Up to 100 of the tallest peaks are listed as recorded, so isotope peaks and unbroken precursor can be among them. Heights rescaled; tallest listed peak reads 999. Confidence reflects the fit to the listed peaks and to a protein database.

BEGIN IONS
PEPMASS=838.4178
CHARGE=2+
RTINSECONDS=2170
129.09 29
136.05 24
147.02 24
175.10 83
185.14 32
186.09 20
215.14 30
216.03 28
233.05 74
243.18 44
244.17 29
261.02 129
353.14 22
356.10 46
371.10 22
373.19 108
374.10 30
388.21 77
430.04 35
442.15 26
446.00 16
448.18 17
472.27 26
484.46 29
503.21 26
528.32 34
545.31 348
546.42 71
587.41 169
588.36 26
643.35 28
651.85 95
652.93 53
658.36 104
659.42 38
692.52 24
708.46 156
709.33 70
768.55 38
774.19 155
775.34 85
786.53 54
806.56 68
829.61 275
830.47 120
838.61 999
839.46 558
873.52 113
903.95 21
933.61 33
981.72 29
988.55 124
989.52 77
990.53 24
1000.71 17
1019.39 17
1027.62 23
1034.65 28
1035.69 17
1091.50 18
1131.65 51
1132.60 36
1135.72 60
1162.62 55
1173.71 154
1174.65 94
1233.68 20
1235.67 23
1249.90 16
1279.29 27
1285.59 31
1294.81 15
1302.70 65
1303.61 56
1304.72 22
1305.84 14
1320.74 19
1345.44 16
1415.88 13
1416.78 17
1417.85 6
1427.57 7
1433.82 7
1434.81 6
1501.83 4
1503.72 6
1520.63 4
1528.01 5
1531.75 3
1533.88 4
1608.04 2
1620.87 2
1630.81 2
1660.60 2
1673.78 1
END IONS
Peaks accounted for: 175.10 [y1+] | 233.05 [a2+] | 243.18 [b2-H2O+] | 261.02 [b2+] | 356.10 [b3-H2O+] | 448.18 [y4+] | 503.21 [b4+] | 528.32 [y5-NH3+] | 545.31 [y5+] | 546.42 [y5+ isotope] | 587.41 [y11++] | 651.85 [y12++] | 658.36 [y6+] | 659.42 [y6+ isotope] | 708.46 [y13++] | 768.55 [y7-H2O+] | 774.19 [y14++] | 786.53 [y7+] | 829.61 [p-H2O++] | 873.52 [y8+] | 988.55 [y9+] | 989.52 [y9+ isotope] | 1131.65 [b10+] | 1132.60 [b10+ isotope] | 1173.71 [y11+] | 1174.65 [y11+ isotope] | 1285.59 [y12-NH3+] | 1302.70 [y12+] | 1303.61 [y12+ isotope] | 1415.88 [y13+]
Proposed peptide: EMLEGQDSKLPSSVR, probability 99%
Modified residues: none
Molecular formula: C69H118N20O26S
Mass error: -2.2 ppm
Bond coverage: 11 of 14
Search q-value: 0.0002

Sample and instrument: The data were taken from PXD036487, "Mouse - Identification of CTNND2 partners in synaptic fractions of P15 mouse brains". The sample derives from Mus musculus. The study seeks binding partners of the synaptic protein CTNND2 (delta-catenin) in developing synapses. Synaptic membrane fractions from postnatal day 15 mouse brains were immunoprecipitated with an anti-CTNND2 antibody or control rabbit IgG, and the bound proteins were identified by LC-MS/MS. The sample: strain: Swiss; material: brain synaptic membrane fraction; time: postnatal day 15. The peptides result from digestion with trypsin. Spectra were acquired by HCD fragmentation; the instrument was Orbitrap Fusion. Expect fragment mass errors of up to 0.5 m/z.